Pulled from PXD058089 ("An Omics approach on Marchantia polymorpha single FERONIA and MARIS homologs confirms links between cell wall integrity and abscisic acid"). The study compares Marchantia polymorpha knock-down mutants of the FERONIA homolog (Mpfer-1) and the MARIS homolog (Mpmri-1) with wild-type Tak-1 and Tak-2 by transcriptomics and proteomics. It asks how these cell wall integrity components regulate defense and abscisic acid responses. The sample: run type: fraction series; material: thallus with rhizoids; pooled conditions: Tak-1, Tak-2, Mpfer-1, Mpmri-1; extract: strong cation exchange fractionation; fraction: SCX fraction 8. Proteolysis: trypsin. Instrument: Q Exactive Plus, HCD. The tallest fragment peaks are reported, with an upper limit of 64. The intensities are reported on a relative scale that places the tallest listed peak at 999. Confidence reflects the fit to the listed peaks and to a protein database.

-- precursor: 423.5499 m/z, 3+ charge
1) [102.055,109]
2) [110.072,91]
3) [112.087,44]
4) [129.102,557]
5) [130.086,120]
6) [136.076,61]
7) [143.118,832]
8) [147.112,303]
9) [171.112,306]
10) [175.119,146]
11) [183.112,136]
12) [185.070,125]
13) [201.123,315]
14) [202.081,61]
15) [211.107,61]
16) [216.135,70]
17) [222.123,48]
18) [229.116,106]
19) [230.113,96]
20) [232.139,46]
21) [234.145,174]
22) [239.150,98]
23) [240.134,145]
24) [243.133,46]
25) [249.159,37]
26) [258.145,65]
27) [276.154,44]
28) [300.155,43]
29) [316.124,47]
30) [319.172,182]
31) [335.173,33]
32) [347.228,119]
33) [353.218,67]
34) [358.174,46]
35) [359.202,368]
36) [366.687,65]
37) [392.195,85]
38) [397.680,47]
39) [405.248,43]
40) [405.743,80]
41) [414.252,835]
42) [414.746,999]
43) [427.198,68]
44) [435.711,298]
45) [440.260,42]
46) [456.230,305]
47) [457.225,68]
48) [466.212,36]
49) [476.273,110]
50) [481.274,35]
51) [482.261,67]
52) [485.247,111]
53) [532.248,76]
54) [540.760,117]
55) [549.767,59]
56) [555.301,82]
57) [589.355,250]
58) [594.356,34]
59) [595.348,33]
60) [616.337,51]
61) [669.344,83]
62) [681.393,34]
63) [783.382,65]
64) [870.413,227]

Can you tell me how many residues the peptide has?
12 amino acid residues.

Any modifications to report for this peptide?
Negative.

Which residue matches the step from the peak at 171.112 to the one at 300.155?
The gap amounts to 129.043; the matching residue is glutamate (E) at residue mass 129.043.

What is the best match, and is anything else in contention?
AVEVSNNVHSGR (99%)

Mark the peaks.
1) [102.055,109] [Imm-E]
2) [110.072,91] [Imm-H]
3) [112.087,44] [Imm-R-NH3]
4) [129.102,557] [n/a]
5) [130.086,120] [n/a]
6) [136.076,61] [n/a]
7) [143.118,832] [a2]
8) [147.112,303] [n/a]
9) [171.112,306] [b2]
10) [175.119,146] [y1]
11) [183.112,136] [n/a]
12) [185.070,125] [n/a]
13) [201.123,315] [n/a]
14) [202.081,61] [n/a]
15) [211.107,61] [n/a]
16) [216.135,70] [n/a]
17) [222.123,48] [n/a]
18) [229.116,106] [n/a]
19) [230.113,96] [n/a]
20) [232.139,46] [y2]
21) [234.145,174] [n/a]
22) [239.150,98] [n/a]
23) [240.134,145] [n/a]
24) [243.133,46] [n/a]
25) [249.159,37] [n/a]
26) [258.145,65] [n/a]
27) [276.154,44] [n/a]
28) [300.155,43] [b3]
29) [316.124,47] [int(SNN)]
30) [319.172,182] [y3]
31) [335.173,33] [y6++]
32) [347.228,119] [n/a]
33) [353.218,67] [n/a]
34) [358.174,46] [n/a]
35) [359.202,368] [n/a]
36) [366.687,65] [n/a]
37) [392.195,85] [y7++]
38) [397.680,47] [n/a]
39) [405.248,43] [n/a]
40) [405.743,80] [n/a]
41) [414.252,835] [n/a]
42) [414.746,999] [n/a]
43) [427.198,68] [y8-NH3++]
44) [435.711,298] [y8++]
45) [440.260,42] [n/a]
46) [456.230,305] [y4]
47) [457.225,68] [n/a]
48) [466.212,36] [n/a]
49) [476.273,110] [n/a]
50) [481.274,35] [n/a]
51) [482.261,67] [n/a]
52) [485.247,111] [y9++]
53) [532.248,76] [n/a]
54) [540.760,117] [y10-H2O++]
55) [549.767,59] [y10++]
56) [555.301,82] [y5]
57) [589.355,250] [n/a]
58) [594.356,34] [n/a]
59) [595.348,33] [n/a]
60) [616.337,51] [n/a]
61) [669.344,83] [y6]
62) [681.393,34] [n/a]
63) [783.382,65] [y7]
64) [870.413,227] [y8]